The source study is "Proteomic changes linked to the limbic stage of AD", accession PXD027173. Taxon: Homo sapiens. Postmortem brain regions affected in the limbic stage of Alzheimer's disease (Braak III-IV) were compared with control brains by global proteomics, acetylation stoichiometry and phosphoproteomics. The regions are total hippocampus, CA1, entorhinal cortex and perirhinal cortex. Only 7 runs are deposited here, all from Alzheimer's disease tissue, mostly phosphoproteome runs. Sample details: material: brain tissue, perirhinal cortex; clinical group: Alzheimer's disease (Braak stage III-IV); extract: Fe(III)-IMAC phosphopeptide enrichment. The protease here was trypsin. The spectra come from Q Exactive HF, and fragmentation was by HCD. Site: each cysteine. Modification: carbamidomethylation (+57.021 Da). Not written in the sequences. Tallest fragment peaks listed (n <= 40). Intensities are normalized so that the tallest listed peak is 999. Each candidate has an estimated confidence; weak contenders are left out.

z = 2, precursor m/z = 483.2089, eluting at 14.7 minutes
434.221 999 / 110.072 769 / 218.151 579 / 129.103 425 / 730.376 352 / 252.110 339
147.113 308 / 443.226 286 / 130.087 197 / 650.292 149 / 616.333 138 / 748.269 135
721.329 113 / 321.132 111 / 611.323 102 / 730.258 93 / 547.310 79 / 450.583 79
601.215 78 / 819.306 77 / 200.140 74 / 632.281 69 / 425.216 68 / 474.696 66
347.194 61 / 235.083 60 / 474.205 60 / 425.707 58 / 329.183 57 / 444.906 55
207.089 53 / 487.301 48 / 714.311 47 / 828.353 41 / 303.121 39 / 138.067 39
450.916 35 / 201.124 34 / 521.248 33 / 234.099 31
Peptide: HNS(+79.97)ISEAK
Estimated confidence: 99%
Alternatives: none in contention
Chemical formula: C36H61N12O17P | Calculated mass: 964.4015 Da | Precursor error: +1.8 ppm | Explained intensity: 70% | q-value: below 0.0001 | Order not shown by the fragments: I4-S5
Fragment annotation: 110.072 Imm-H | 129.103 y1-18 | 130.087 y1-17 | 147.113 y1 | 200.140 y2-18 | 201.124 y2-17 | 218.151 y2 | 234.099 b2-18 | 235.083 b2-17 | 252.110 b2 | 321.132 b3-98 | 329.183 y3-18 | 347.194 y3 | 474.205 parent-18^2 | 474.696 parent-17^2 | 521.248 b5-98 | 547.310 y5 | 601.215 b5-18 | 616.333 y6-98 | 650.292 b6-98 | 714.311 y6 | 721.329 b7-98 | 730.258 b6-18 | 730.376 y7-98 | 748.269 b6 | 819.306 b7 | 828.353 y7